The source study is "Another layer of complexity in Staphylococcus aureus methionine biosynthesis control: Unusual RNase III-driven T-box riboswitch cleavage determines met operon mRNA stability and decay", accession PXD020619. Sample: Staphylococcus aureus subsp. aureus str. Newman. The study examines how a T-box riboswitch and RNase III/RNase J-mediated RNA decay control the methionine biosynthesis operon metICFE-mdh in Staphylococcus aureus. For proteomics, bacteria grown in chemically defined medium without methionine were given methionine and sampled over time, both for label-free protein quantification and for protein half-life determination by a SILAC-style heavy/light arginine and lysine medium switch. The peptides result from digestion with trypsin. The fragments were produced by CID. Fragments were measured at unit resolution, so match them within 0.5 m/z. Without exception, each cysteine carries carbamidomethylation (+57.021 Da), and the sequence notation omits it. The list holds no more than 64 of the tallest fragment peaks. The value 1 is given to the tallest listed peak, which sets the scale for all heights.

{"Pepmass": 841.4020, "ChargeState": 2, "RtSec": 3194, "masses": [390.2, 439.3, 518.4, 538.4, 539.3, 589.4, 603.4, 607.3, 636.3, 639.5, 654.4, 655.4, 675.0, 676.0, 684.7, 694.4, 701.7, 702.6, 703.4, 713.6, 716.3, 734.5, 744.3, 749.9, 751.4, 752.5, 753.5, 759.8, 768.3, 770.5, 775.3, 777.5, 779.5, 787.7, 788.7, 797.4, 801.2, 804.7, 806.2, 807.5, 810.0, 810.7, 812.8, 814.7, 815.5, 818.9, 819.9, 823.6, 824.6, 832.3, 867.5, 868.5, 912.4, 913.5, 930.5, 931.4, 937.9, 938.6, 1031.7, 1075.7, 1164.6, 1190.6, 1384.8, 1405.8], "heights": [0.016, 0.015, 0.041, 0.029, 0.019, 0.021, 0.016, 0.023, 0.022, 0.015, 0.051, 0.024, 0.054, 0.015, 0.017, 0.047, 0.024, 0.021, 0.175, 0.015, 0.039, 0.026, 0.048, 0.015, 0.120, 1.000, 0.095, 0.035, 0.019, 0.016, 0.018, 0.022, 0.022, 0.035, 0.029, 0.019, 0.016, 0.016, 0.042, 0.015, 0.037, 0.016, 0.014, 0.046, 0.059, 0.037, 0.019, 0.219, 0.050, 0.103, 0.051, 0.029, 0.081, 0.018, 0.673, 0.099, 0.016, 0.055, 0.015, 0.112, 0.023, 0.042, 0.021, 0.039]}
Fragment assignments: 518.4 is y4, 655.4 is y5, 752.5 is y6, 867.5 is y7, 938.6 is y8, 1075.7 is y9, 538.4 is y9^2, 1190.6 is y10, 675.0 is y12^2, 1405.8 is y13, 703.4 is y13^2, 607.3 is b6, 744.3 is b7, 815.5 is b8, 930.5 is b9, 1164.6 is b11, 1384.8 is b13, 734.5 is y6-18, 694.4 is y13-18^2, 589.4 is b6-18, 797.4 is b8-18, 912.4 is b9-18, 716.3 is a7, 832.3 is precursor-18^2, 753.5 is y6+i, 868.5 is y7+i, 913.5 is b9-18+i, 931.4 is b9+i
Call: YLGGTDHADPHGYLR[Label:13C(6)15N(4)]
Chance of being right: 99%
Formula: C68[13C]6H106N18[15N]4O23
Calculated monoisotopic mass: 1680.7884 Da
Error: +0.6 ppm
Cleavages seen: 10 of 14
Measured neutral mass: 1680.789 Da
Residues the ladder does not order: Y1-L2, G4-T5, G12-Y13, L14-R15